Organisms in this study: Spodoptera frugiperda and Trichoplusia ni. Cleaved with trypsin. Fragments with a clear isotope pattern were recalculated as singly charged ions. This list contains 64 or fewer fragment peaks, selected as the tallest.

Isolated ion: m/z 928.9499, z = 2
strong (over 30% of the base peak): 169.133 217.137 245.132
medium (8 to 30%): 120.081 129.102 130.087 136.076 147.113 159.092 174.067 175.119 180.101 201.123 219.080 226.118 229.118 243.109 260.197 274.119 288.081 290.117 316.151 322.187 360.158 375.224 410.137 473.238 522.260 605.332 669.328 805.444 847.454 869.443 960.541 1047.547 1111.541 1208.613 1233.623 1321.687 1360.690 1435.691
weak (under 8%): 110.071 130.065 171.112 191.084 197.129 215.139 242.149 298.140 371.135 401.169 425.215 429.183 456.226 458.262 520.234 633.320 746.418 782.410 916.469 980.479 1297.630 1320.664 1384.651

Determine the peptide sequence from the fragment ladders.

From precursor m/z 928.9499 and charge 2+, the neutral mass comes to 1855.885 Da.

y ladder from the C-terminus, baseline water + proton = 19.018:
y1 147.113: +128.095 = K
y2 260.197: +113.084 = L/I
y3 375.224: +115.027 = D
y4 522.260: +147.036 = M(+15.99)
y5 669.328: +147.068 = F
y6 782.410: +113.082 = L/I
y7 869.443: +87.033 = S
y9 1111.541: +242.098 = maybe N + Q; order not shown
y10 1297.630: +186.089 = W
y11 1384.651: +87.021 = S
From the end of the y ladder to the whole peptide (MH+): 472.24 = a gap (residues unknown)

b series | from N-terminus | start H+ (1.007):
b2 245.132: +244.125 = maybe F + P, or L/I + M; order not shown
b4 473.238: +228.106 = maybe D + L/I, or E + V, or M + P; order not shown

Partial sequence: <gap 244.125><gap 228.106>SW<gap 242.098>SLFM(+15.99)DLK. L stands for leucine or isoleucine, which have the same mass.

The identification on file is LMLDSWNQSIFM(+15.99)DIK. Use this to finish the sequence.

244.125: LM, 244.125 by calculation
228.106: LD, 228.111 by calculation
242.098: NQ, 242.102 by calculation
Total: 1855.885 Da calculated, 1855.885 Da from the precursor.

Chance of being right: 99%
Marked peaks: F immonium 120.081; y1-H2O+ 129.102; y1-NH3+ 130.087; y1+ 147.113; W immonium 159.092; SI internal 201.123; a2+ 217.137; LD internal 229.118; NQ internal 243.109; b2+ 245.132; y2+ 260.197; SW internal 274.119; LDS-H2O internal 298.140; LDS internal 316.151; MLD internal 360.158; y3+ 375.224; FM(+15.99)D internal 410.137; y4-CH4SO+ 458.262; b4+ 473.238; y4+ 522.260; y5-CH4SO+ 605.332; y5+ 669.328; y6+ 782.410; y7-CH4SO+ 805.444; y7+ 869.443; y8-NH3+ 980.479; y9-CH4SO+ 1047.547; y9+ 1111.541; y10-CH4SO+ 1233.623; y10+ 1297.630; y11-CH4SO+ 1320.664; y11+ 1384.651; y12-CH4SO+ 1435.691